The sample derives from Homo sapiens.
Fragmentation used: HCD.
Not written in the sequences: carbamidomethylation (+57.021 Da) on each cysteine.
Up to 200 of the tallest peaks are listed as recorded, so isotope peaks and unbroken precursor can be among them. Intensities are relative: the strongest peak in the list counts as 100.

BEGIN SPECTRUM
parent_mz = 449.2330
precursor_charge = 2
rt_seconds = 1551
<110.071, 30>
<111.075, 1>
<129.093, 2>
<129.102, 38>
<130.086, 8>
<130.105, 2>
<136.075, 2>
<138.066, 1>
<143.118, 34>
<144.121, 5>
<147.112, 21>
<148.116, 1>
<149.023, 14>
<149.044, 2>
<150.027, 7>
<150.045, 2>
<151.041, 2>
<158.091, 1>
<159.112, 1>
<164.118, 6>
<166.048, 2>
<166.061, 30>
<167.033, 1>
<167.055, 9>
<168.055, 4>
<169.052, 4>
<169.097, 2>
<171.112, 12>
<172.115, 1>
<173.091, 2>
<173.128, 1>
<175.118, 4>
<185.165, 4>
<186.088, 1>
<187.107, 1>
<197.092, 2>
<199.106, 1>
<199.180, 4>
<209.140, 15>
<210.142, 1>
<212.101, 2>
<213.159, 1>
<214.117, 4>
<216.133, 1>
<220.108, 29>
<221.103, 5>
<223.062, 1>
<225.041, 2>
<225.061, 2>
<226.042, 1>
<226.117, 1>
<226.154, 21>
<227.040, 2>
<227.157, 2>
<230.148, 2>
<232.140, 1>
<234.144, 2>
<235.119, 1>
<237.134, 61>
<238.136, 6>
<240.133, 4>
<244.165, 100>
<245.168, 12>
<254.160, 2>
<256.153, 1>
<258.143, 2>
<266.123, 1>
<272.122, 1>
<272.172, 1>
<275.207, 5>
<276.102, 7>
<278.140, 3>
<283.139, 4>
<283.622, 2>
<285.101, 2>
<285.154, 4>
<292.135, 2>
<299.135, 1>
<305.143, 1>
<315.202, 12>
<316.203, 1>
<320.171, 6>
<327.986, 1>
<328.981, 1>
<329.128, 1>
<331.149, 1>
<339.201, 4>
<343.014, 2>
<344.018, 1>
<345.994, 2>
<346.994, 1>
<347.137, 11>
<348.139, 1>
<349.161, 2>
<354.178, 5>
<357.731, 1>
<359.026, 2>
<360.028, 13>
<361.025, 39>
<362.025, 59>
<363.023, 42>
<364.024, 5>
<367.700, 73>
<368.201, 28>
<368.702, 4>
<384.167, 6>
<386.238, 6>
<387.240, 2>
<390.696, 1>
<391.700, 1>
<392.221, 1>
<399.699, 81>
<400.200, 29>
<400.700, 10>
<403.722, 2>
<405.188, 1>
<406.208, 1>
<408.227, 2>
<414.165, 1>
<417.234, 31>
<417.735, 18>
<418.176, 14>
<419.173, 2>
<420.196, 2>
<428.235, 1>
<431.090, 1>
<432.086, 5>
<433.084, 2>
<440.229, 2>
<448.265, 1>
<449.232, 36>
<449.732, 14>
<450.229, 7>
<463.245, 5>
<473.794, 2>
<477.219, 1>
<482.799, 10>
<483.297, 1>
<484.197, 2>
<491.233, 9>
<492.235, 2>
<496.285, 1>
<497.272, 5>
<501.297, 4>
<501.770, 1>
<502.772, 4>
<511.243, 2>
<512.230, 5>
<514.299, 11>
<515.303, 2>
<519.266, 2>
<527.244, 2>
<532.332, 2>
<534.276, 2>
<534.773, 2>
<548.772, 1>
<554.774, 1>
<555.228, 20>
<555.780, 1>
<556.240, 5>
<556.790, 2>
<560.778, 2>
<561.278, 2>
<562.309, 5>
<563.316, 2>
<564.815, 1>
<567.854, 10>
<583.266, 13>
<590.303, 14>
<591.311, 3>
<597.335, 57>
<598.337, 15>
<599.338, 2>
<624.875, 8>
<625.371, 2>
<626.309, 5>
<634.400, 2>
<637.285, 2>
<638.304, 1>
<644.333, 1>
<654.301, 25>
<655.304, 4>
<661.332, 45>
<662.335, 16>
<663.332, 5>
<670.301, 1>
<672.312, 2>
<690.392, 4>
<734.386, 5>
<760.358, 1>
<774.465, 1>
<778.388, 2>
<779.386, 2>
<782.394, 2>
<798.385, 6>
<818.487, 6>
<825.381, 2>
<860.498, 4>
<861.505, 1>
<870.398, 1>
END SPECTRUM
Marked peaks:
mz,ion
110.071,imm H
111.075,imm H+i
129.102,y1-H2O
130.086,y1-NH3
130.105,y1-H2O+i
147.112,y1
148.116,y1+i
209.140,a2
210.142,a2+i
226.154,y2-H2O
227.157,y2-H2O+i
237.134,b2
238.136,b2+i
240.133,internal-AAP
244.165,y2
245.168,y2+i
283.622,b5-NH3²⁺
292.135,b5²⁺
315.202,y3
316.203,y3+i
320.171,b3-CH4SO
347.137,internal-M[Oxidation]QA
348.139,internal-M[Oxidation]QA+i
367.700,y7-CH4SO²⁺
368.201,y7-CH4SO²⁺+i
368.702,y7-CH4SO²⁺+2i
384.167,b3
386.238,y4
387.240,y4+i
399.699,y7²⁺
400.200,y7²⁺+i
400.700,y7²⁺+2i
417.234,precursor-CH4SO²⁺
417.735,precursor-CH4SO²⁺+i
418.176,internal-M[Oxidation]QAA
440.229,precursor-H2O²⁺
449.232,precursor²⁺
449.732,precursor²⁺+i
484.197,internal-HM[Oxidation]QA
497.272,y5-NH3
512.230,b4
514.299,y5
515.303,y5+i
519.266,b5-CH4SO
583.266,b5
590.303,b6-CH4SO
591.311,b6-CH4SO+i
597.335,y6-CH4SO
598.337,y6-CH4SO+i
599.338,y6-CH4SO+2i
626.309,a6
654.301,b6
655.304,b6+i
661.332,y6
662.335,y6+i
798.385,y7
Candidate sequences:
1. VHM[Oxidation]QAAPK: 99%
Modifications: oxidation on M3
Calculated monoisotopic mass: 896.4538 Da
Bond coverage: 7 of 7
Organism: Homo sapiens
Precursor neutral mass: 896.451 Da